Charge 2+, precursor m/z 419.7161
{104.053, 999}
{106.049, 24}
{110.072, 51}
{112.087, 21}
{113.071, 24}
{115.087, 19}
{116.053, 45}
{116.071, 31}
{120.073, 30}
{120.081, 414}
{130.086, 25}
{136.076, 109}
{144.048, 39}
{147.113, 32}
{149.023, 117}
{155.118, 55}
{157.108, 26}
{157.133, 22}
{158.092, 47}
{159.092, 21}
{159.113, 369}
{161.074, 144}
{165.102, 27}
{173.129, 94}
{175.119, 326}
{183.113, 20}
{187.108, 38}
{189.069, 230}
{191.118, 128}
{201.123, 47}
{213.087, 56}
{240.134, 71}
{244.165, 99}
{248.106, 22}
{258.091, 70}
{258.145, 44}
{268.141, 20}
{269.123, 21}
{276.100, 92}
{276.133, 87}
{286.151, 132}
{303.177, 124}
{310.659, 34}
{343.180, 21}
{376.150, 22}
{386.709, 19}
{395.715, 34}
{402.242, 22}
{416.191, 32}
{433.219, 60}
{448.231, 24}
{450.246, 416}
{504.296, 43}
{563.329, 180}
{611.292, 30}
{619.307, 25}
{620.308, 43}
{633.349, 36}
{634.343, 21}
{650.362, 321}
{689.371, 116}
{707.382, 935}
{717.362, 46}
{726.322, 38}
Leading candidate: MGSLFQR
Est. probability: 99%
PTMs: none
Formula: C36H59N11O10S
Precursor mass error: +1.1 ppm
Bonds covered: 6 of 6
Neutral mass: 837.418 Da
What each peak is: 104.053 Imm-M | 112.087 Imm-R-NH3 | 120.081 Imm-F | 157.108 y1-H2O | 158.092 y1-NH3 | 161.074 a2 | 173.129 internal SL-CO | 175.119 y1 | 183.113 internal SL-H2O | 189.069 b2 | 201.123 internal SL | 240.134 internal GSL-H2O | 248.106 a3 | 258.091 b3-H2O | 258.145 internal GSL | 276.100 b3 | 276.133 internal FQ | 286.151 y2-NH3 | 303.177 y2 | 433.219 y3-NH3 | 450.246 y3 | 563.329 y4 | 650.362 y5 | 689.371 y6-H2O | 707.382 y6

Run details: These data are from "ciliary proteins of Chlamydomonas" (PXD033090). The sample derives from Chlamydomonas reinhardtii. The sample: strain: 21gr (CC-1690, mt+); genotype: wild type; material: cilia. The peptides result from digestion with trypsin. The spectra come from Q Exactive HF, and fragmentation was by HCD.